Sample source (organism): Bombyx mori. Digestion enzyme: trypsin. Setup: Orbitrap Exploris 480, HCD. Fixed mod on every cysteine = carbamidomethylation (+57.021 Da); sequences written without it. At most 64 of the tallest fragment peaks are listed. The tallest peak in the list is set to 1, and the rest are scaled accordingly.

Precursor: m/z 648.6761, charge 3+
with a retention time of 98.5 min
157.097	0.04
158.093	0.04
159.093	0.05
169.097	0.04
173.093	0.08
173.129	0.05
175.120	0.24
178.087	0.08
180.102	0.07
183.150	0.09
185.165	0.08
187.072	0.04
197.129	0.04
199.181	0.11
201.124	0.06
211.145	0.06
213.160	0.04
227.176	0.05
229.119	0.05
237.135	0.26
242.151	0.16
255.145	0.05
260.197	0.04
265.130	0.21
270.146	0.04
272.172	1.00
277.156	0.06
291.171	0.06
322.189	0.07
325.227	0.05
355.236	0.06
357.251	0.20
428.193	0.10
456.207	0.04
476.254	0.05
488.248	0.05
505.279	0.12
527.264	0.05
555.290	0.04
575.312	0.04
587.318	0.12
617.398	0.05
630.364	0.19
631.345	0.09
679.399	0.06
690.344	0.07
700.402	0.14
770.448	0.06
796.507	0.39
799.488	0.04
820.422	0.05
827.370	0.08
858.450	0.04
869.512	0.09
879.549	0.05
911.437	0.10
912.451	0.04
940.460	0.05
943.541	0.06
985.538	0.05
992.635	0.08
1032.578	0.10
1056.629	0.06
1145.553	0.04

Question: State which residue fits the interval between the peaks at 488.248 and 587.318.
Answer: Peak-to-peak difference 99.070; matches valine (V), residue mass 99.068.

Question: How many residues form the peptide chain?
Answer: 19 residues.

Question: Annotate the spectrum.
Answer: 175.120 is y1 +R, 272.172 is y2 +P, 488.248 is y4 +TD, 587.318 is y5 +V, 700.402 is y6 +L, 985.538 is y9 +GEV, 173.093 is b2 +TA, 476.254 is b5 +FGV, 690.344 is b7 +VD, 1145.553 is b12, 158.093 is y1-NH3, 255.145 is y2-NH3, 270.146 is internal PAT, 456.207 is internal PATGE

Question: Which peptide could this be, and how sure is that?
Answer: TAFGVVDPATGEVLVTDPR (confident)
Likely co-fragmented peptide: LQLM(ox)PILGQLR, charge 2, m/z 649.39; its peaks: 242.151 is b2, 355.236 is b3, 796.507 is y7, 943.541 is y8, 1056.629 is y9